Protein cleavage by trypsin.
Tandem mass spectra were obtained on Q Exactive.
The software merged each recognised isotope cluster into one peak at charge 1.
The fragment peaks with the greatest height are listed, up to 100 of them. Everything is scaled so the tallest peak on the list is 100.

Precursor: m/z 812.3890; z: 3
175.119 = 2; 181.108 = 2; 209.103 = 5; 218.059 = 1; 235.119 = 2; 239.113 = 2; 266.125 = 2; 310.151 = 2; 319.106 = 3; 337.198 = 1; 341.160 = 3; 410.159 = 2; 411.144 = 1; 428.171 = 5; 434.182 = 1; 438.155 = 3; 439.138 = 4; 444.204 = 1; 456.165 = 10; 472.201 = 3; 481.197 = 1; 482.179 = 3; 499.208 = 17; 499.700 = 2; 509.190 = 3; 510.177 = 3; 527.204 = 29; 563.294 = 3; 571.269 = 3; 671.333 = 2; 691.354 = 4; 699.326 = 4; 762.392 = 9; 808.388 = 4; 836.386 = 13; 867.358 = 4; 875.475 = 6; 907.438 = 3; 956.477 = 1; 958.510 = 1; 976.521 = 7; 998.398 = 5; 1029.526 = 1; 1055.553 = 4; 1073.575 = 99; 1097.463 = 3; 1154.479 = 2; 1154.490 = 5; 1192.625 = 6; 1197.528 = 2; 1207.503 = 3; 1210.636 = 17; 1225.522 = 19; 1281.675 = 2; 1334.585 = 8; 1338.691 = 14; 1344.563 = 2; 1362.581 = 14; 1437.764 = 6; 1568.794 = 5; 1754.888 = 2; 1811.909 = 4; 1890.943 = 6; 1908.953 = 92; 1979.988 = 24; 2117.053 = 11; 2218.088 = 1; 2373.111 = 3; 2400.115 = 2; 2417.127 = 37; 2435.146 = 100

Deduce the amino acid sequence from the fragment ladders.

Precursor (3+) at m/z 812.3890: neutral mass 2434.145 Da.

y fragments, read from the C-terminus, starting with one water and one proton (19.018):
y1 175.119: +156.101 = R
y ion 563.294: +388.175 = unidentified residues
y ion 691.354: +128.060 = Q
y ion 762.392: +71.038 = A
y ion 875.475: +113.083 = L/I
y ion 976.521: +101.046 = T
y ion 1073.575: +97.054 = P
y ion 1210.636: +137.061 = H
y ion 1281.675: +71.039 = A
y ion 1338.691: +57.016 = G
y ion 1437.764: +99.073 = V
y ion 1568.794: +131.030 = M
y ion 1754.888: +186.094 = W
y ion 1811.909: +57.021 = G
y ion 1908.953: +97.044 = P
y ion 1979.988: +71.035 = A
y ion 2117.053: +137.065 = H
y ion 2218.088: +101.035 = T
Difference between MH+ and the last y ion: 217.06 = maybe C(+57.02) + G; order not shown

b ladder from the N-terminus, baseline proton = 1.007:
b2 218.059: +217.052 = maybe C(+57.02) + G; order not shown
b3 319.106: +101.047 = T
b4 456.165: +137.059 = H
b5 527.204: +71.039 = A
b ion 867.358: +340.154 = unidentified residues
b ion 998.398: +131.040 = M
b ion 1097.463: +99.065 = V
b ion 1154.490: +57.027 = G
b ion 1225.522: +71.032 = A
b ion 1362.581: +137.059 = H

Partial sequence: [217.052 Da]THAPGWMVGAHPTLAQ[388.175 Da]R. Each L may be isoleucine.

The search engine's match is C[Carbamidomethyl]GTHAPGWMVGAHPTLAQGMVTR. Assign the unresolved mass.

217.052 Da is C[Carbamidomethyl]G, whose residues add up to 217.052.
388.175 Da is GMVT, whose residues add up to 388.178.
Calculated mass 2434.146 Da; observed 2434.145 Da.

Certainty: 0.99
Annotated peaks:
y1 175.12
internal HA-CO 181.11
internal HA 209.10
b2 218.06
internal HP 235.12
internal TH 239.11
internal GAH 266.13
internal THA 310.15
b3 319.11
internal PGW 341.16
a4 428.17
b8^2+ 434.18
b4-H2O 438.16
b4 456.17
internal PGWM 472.20
a5 499.21
b9^2+ 499.70
b5-H2O 509.19
b5 527.20
y5 563.29
internal PGWMV 571.27
y6 691.35
y7 762.39
b8 867.36
y8 875.48
y9-H2O 958.51
y9 976.52
b9 998.40
y10-H2O 1055.55
y10 1073.58
b10 1097.46
b11 1154.49
y11-H2O 1192.63
a12 1197.53
b12-H2O 1207.50
y11 1210.64
b12 1225.52
y12 1281.68
a13 1334.59
y13 1338.69
b13-H2O 1344.56
b13 1362.58
y14 1437.76
y15 1568.79
y16 1754.89
y17 1811.91
y18-H2O 1890.94
y18 1908.95
y19 1979.99
y20 2117.05
y21 2218.09
prec 2435.15